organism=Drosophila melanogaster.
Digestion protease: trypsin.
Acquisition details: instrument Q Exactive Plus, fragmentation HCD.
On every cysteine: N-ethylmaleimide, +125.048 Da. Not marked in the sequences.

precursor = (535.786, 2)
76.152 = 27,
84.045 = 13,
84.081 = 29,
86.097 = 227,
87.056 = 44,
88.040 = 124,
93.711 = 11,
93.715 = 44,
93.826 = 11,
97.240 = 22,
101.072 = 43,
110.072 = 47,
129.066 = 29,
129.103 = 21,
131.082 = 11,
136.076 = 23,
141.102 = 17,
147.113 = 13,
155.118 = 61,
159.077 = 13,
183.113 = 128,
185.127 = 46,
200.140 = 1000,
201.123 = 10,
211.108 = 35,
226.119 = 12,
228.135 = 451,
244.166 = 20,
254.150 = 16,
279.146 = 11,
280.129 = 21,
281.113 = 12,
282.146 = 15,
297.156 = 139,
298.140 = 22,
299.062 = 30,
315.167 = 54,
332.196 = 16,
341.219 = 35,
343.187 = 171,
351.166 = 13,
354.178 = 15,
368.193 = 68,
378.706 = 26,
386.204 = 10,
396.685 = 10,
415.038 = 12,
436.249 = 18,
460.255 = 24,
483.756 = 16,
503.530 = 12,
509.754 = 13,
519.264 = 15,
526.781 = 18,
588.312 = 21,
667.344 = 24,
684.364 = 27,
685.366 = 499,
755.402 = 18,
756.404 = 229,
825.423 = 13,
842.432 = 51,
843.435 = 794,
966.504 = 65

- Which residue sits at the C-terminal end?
  That is arginine (R).

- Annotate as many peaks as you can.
  imm Q-NH3 84.045; imm L/I 86.097; a1+ 87.056; imm Q 101.072; internal SA-CO 131.082; internal SA 159.077; internal LS-H2O 183.113; y1+ 185.127; a2+ 200.140; internal LS 201.123; b2-NH3+ 211.108; internal PQ 226.119; b2+ 228.135; b3-H2O+ 297.156; b3-NH3+ 298.140; b3+ 315.167; y2+ 332.196; y5++ 343.187; internal PQQ 354.178; b4-H2O+ 368.193; y6++ 378.706; b4+ 386.204; y3+ 460.255; precursor-H2O++ 526.781; y4+ 588.312; y5+ 685.366; y6+ 756.404; y7-H2O+ 825.423; y7+ 843.435

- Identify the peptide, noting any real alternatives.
  NLSAPQQFR[Label:13C(6)15N(4)] (very strong)

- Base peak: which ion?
  Peak m/z 200.140 -> a2+: the first 2 residues (NL), charge 1+, minus CO.

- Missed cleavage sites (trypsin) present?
  None were missed.

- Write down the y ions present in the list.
  y1, y2, y3, y4, y5, y6 and y7.